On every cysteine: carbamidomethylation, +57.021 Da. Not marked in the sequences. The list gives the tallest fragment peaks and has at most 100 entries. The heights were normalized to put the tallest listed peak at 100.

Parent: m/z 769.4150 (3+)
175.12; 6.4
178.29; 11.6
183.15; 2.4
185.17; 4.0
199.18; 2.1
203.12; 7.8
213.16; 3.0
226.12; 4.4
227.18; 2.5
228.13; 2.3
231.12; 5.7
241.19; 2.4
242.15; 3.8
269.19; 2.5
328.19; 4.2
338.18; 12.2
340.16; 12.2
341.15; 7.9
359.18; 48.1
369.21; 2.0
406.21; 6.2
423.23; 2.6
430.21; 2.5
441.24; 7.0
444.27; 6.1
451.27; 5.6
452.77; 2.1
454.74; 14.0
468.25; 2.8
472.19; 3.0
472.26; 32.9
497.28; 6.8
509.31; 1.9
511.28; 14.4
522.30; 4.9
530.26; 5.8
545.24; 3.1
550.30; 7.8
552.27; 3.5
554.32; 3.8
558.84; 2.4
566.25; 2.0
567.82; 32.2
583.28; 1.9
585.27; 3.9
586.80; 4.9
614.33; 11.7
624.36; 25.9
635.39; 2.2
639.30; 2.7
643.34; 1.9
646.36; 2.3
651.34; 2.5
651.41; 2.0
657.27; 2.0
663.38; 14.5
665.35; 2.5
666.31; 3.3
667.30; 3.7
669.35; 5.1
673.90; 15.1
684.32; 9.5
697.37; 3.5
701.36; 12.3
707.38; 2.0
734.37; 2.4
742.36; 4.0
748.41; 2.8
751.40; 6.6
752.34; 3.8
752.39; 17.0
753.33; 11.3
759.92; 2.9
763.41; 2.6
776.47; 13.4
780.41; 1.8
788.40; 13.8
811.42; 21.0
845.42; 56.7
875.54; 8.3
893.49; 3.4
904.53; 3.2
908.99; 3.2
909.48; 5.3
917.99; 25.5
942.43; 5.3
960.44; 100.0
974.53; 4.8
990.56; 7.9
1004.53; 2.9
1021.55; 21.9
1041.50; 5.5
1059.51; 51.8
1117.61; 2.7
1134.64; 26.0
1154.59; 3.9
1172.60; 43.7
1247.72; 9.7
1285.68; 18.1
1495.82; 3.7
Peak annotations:
* 175.12 = y1
* 338.18 = y2
* 451.27 = y3
* 614.33 = y4
* 701.36 = y5
* 788.40 = y6
* 845.42 = y7
* 960.44 = y8
* 1059.51 = y9
* 530.26 = y9²⁺
* 1172.60 = y10
* 586.80 = y10²⁺
* 1285.68 = y11
* 643.34 = y11²⁺
* 1495.82 = y13
* 748.41 = y13²⁺
* 917.99 = y16²⁺
* 974.53 = y17²⁺
* 231.12 = b2
* 359.18 = b3
* 472.26 = b4
* 697.37 = b6
* 811.42 = b7
* 1021.55 = b9
* 1134.64 = b10
* 1247.72 = b11
* 942.43 = y8-H2O
* 1041.50 = y9-H2O
* 1154.59 = y10-H2O
* 908.99 = y16-H2O²⁺
* 909.48 = y16-NH3²⁺
* 1004.53 = b9-NH3
* 1117.61 = b10-NH3
* 203.12 = a2
* 444.27 = a4
* 763.41 = precursor-H2O³⁺
* 185.17 = int LV-CO
* 199.18 = int LI-CO
* 213.16 = int LV
* 226.12 = int PQ
* 227.18 = int LI
* 228.13 = int VQ
* 242.15 = int QI
* 328.19 = int LVD
* 340.16 = int PQN
* 550.30 = int PQNPL
* 651.41 = int PLILVD
* 663.38 = int PQNPLI
Interpretation: MVQIPQNPLILVDGSSYLYR
ID confidence: 0.99
Modifications: none | Formula: C105H168N26O30S | Intensity explained: 68% | From protein: DNA polymerase I (polA, P00582) | Location: 1-20 | Species: Escherichia coli | Observed mass: 2305.223 Da | Residues the ladder does not order: M1-V2, P5-Q6, P8-L9

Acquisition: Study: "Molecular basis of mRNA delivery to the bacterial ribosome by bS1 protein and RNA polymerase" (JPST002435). The sample was sourced from Escherichia coli. The digestion used trypsin. Fragmentation by HCD; spectra measured on Orbitrap Fusion Lumos.